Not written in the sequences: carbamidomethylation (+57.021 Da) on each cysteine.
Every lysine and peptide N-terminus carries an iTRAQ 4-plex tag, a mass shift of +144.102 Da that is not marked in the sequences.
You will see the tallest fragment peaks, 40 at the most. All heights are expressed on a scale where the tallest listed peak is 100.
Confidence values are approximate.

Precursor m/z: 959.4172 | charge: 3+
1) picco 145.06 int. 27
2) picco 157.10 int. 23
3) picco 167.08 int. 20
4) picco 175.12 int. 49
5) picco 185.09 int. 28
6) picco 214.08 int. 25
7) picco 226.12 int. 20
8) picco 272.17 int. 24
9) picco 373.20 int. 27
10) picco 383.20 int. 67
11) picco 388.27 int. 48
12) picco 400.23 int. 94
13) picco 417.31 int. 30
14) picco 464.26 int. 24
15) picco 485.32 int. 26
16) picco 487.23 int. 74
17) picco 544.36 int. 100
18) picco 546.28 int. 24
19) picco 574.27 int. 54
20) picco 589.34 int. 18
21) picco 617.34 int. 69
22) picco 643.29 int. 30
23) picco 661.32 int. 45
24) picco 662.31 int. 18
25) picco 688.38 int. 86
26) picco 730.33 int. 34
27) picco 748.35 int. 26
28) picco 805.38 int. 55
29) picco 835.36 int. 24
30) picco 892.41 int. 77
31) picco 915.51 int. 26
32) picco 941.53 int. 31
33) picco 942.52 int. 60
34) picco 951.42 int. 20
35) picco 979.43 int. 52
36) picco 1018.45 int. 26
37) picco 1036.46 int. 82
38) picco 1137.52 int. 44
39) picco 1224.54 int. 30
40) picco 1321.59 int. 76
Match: GGGGNSSSSGSGSGSGSGSPSTGSSGSSSSPGAR
Assignment confidence: 90%
Modifications: only the fixed ones; Calculated mass: 2875.2170 Da; Error: +4.4 ppm; Share of listed intensity explained: 66%; Protein: Aspartyl/asparaginyl beta-hydroxylase (Asph, Q8BSY0); Protein's organism: Mus musculus; Observed mass: 2875.230 Da; Order not fixed by the main ion series: G1-G4, G10-S11, S13-S19, T22-S24, G26-S27, P31-A33
Ions assigned:
1) picco 145.06 int. 27 "SG internal"
2) picco 157.10 int. 23 "SP-CO internal"
3) picco 167.08 int. 20 "SP-H2O internal"
4) picco 175.12 int. 49 "y1"
5) picco 185.09 int. 28 "SP internal"
6) picco 214.08 int. 25 "none"
7) picco 226.12 int. 20 "PGA internal"
8) picco 272.17 int. 24 "none"
9) picco 373.20 int. 27 "b4"
10) picco 383.20 int. 67 "y4-NH3"
11) picco 388.27 int. 48 "none"
12) picco 400.23 int. 94 "y4"
13) picco 417.31 int. 30 "none"
14) picco 464.26 int. 24 "none"
15) picco 485.32 int. 26 "none"
16) picco 487.23 int. 74 "b5"
17) picco 544.36 int. 100 "none"
18) picco 546.28 int. 24 "a6"
19) picco 574.27 int. 54 "b6"
20) picco 589.34 int. 18 "none"
21) picco 617.34 int. 69 "none"
22) picco 643.29 int. 30 "b7-H2O"
23) picco 661.32 int. 45 "y7"
24) picco 662.31 int. 18 "none"
25) picco 688.38 int. 86 "none"
26) picco 730.33 int. 34 "b8-H2O"
27) picco 748.35 int. 26 "b8"
28) picco 805.38 int. 55 "y9"
29) picco 835.36 int. 24 "b9"
30) picco 892.41 int. 77 "y10"
31) picco 915.51 int. 26 "none"
32) picco 941.53 int. 31 "none"
33) picco 942.52 int. 60 "none"
34) picco 951.42 int. 20 "a11"
35) picco 979.43 int. 52 "b11"
36) picco 1018.45 int. 26 "b12-H2O"
37) picco 1036.46 int. 82 "b12"
38) picco 1137.52 int. 44 "y13"
39) picco 1224.54 int. 30 "y14"
40) picco 1321.59 int. 76 "y15"

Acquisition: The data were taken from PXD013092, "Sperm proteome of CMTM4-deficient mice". Species: Mus musculus. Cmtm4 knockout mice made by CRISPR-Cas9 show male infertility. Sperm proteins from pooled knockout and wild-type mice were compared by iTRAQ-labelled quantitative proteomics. The digestion used trypsin. Instrument for these spectra: Q Exactive.